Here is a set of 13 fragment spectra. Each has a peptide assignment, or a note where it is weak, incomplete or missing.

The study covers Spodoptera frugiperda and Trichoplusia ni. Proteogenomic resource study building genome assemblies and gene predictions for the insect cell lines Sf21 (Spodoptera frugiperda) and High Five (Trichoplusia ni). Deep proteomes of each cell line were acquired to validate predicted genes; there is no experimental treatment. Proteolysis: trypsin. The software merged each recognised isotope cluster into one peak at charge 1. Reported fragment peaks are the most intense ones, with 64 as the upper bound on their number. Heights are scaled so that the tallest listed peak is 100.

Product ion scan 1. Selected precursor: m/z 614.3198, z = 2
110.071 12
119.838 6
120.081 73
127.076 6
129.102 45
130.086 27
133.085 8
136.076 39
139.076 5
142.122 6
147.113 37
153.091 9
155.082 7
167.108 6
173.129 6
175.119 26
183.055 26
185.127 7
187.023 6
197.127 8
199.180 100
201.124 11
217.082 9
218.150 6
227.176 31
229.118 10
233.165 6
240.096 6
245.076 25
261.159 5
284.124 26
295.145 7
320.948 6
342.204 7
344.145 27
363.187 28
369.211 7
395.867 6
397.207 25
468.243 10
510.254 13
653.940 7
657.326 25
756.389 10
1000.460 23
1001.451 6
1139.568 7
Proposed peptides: unidentified

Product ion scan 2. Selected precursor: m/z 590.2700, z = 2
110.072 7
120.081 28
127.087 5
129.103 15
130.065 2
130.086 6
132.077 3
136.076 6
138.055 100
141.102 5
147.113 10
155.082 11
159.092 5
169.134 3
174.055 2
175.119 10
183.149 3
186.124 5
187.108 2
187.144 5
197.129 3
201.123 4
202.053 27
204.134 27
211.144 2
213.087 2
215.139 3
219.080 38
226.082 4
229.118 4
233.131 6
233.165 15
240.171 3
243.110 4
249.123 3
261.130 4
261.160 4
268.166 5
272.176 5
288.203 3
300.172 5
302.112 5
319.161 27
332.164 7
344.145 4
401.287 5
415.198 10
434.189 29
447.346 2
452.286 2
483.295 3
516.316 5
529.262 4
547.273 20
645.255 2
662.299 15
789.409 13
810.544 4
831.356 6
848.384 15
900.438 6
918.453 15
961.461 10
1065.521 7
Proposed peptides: no peptide assigned

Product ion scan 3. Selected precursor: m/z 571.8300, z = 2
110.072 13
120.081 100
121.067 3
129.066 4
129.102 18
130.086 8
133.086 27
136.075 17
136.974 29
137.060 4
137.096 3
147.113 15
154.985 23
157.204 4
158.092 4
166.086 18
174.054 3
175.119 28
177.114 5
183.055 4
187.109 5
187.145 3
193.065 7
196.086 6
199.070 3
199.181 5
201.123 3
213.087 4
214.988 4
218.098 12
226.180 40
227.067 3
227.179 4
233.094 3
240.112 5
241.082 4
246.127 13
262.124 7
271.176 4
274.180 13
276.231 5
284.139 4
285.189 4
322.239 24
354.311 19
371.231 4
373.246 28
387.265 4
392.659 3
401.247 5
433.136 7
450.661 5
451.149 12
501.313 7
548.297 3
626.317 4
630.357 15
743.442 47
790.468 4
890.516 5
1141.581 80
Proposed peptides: unknown

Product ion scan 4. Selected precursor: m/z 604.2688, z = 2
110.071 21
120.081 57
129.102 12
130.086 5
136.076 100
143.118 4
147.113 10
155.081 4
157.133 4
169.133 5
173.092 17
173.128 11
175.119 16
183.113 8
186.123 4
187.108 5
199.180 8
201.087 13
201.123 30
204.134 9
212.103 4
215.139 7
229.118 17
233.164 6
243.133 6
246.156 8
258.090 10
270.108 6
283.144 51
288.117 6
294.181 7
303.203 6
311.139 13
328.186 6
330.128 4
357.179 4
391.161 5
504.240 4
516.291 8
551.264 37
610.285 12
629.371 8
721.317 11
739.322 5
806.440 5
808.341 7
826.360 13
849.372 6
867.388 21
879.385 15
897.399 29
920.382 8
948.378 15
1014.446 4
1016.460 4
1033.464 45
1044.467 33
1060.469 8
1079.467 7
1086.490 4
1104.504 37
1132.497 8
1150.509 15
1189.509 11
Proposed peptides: none found

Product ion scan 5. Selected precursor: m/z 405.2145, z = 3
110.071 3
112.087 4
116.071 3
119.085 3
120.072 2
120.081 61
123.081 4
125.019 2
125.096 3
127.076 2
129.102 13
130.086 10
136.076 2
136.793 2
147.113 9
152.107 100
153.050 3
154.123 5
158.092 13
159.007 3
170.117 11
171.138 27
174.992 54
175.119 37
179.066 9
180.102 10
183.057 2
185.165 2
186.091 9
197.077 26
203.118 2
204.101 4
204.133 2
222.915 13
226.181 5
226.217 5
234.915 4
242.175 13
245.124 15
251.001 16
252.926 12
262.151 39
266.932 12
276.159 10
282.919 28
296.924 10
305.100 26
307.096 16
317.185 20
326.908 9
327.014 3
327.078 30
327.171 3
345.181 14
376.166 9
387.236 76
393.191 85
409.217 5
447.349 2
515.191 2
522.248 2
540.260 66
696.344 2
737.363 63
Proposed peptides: not identified

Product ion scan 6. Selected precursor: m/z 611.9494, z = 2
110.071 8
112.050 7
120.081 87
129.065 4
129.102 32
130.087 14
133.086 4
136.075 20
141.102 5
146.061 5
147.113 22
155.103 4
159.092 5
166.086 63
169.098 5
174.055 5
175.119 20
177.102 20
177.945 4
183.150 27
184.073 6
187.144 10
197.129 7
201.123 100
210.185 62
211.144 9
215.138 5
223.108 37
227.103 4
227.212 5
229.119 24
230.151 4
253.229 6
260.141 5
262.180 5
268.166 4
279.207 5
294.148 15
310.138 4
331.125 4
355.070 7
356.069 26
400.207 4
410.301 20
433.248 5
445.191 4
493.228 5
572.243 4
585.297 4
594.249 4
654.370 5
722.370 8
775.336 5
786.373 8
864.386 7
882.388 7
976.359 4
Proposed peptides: unknown

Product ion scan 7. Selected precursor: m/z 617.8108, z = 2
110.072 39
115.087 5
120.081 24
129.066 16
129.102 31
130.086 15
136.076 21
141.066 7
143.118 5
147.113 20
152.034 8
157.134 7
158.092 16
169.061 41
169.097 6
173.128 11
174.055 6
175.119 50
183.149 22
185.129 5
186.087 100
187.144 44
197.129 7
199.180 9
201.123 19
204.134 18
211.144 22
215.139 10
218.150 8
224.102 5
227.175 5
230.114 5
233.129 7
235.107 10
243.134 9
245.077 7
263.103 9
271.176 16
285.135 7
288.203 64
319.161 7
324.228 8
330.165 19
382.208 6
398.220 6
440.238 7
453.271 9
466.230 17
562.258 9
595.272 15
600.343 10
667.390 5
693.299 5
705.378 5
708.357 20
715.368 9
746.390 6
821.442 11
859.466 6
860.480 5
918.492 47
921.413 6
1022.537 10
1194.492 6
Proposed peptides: none found

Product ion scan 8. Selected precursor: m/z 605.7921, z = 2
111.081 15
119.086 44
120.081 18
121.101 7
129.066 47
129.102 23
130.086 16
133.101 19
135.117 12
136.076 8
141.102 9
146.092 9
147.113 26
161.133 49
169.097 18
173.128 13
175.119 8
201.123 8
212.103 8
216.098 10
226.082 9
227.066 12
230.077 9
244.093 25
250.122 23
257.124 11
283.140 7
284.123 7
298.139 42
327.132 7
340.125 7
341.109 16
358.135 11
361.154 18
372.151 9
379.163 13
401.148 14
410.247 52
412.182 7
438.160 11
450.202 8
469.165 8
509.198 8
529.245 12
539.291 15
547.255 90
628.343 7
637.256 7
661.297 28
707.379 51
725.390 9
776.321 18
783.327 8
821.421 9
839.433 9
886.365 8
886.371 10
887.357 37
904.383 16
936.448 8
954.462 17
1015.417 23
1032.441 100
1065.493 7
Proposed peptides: unknown

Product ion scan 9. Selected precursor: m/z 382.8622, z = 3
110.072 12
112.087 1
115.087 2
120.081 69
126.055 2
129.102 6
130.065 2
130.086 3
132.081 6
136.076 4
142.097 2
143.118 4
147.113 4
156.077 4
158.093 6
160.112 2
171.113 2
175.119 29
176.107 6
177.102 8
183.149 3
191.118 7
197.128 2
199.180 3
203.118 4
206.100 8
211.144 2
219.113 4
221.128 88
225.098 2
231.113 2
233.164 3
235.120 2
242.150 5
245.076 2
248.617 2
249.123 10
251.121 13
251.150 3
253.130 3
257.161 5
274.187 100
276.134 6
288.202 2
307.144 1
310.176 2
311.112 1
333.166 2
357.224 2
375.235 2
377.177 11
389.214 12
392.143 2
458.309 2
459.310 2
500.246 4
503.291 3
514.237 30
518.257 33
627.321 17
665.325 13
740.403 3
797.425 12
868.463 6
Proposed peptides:
- MFAGLLHSDR, probability 98%
Monoisotopic mass: 1145.5652 Da | Error: -0.3 ppm | Intensity explained: 36% | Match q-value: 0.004 | Residues the ladder does not order: M1-F2, S8-D9
Labelled peaks: 110.07 (imm. H), 112.09 (imm. R-NH3), 120.08 (imm. F), 158.09 (y1-NH3), 175.12 (y1), 242.15 (internal AGL), 248.62 (y4-H2O++), 251.12 (a2), 276.13 (internal FAG), 377.18 (y3), 514.24 (y4), 627.32 (y5), 740.40 (y6), 797.43 (y7), 868.46 (y8)

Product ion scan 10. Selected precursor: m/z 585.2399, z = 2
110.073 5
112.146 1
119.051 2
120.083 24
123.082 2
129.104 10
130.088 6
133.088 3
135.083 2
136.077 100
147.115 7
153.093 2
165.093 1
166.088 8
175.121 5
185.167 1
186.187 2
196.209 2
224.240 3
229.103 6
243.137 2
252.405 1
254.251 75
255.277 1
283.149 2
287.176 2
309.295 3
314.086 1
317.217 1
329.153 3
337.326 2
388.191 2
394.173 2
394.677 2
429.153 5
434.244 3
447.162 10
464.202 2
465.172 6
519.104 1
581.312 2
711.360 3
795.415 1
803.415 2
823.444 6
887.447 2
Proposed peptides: none found

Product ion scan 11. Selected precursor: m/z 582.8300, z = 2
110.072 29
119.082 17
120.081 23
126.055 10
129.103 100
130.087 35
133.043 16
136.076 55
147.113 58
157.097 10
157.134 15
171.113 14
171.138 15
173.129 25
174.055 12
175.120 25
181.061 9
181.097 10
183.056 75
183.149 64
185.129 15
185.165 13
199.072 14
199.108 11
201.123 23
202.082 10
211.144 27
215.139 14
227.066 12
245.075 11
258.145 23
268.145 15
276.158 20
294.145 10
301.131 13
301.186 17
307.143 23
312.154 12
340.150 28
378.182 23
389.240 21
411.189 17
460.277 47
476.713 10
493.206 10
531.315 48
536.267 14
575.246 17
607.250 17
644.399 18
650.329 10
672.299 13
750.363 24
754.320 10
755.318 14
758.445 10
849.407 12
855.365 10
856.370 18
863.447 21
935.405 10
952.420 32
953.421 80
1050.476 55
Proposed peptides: no confident match

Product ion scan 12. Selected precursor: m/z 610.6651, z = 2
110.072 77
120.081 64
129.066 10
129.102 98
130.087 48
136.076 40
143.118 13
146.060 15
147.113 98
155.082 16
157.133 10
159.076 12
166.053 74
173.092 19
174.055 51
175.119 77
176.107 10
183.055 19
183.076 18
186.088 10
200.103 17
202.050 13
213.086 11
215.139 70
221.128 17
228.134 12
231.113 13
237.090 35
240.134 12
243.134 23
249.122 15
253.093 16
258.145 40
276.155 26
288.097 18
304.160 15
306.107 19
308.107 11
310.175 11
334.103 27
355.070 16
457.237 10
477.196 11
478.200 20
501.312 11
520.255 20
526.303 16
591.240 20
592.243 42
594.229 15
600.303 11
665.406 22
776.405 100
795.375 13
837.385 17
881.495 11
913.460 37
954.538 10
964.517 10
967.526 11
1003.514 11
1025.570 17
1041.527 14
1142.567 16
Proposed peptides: none found

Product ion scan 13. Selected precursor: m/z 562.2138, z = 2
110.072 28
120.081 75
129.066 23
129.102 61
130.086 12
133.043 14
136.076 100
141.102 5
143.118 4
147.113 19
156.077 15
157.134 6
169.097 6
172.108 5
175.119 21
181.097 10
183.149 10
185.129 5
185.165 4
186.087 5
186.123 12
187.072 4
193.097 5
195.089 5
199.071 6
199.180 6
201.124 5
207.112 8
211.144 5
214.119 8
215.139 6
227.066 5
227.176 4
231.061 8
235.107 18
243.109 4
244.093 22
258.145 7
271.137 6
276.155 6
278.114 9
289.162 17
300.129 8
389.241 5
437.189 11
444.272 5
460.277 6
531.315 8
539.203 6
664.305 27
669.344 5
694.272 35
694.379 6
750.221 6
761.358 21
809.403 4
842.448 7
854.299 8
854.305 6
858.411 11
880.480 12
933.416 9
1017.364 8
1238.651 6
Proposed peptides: none found